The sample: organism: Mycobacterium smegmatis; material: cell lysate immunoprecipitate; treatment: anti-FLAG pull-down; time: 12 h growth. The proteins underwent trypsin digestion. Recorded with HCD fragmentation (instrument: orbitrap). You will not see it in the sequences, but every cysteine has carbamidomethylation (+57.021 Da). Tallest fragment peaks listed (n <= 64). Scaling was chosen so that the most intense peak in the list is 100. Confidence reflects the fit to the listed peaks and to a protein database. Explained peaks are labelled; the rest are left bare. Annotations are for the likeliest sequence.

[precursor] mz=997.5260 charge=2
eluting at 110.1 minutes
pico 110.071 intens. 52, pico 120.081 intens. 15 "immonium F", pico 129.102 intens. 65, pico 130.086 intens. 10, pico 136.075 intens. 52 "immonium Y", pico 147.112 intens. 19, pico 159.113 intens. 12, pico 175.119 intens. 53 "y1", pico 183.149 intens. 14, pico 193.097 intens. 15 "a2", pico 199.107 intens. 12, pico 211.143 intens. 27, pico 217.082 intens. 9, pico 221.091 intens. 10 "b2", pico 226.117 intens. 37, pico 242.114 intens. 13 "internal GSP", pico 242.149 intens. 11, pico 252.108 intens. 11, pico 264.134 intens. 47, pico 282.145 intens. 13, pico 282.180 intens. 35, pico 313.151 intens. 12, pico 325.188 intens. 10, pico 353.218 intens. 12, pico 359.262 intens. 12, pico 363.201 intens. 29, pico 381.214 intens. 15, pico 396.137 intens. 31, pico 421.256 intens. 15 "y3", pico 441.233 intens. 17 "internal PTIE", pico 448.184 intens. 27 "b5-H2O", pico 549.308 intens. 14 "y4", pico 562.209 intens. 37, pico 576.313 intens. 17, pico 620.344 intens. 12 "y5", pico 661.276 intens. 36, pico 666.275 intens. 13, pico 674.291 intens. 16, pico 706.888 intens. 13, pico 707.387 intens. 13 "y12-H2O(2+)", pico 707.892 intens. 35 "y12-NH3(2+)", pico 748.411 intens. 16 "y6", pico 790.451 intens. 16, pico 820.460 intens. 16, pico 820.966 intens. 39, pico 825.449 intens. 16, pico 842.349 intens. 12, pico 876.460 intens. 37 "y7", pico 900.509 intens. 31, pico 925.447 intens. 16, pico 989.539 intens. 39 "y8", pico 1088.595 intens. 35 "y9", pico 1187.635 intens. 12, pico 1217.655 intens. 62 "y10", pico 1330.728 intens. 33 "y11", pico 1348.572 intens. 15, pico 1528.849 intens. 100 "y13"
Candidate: GYTGSPTIEVLQQAQFVR
Reliability: very high, 99%
Modified residues: none
Mass error: +5.3 ppm
Matched intensity: 43%
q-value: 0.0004
Precursor neutral mass: 1993.037 Da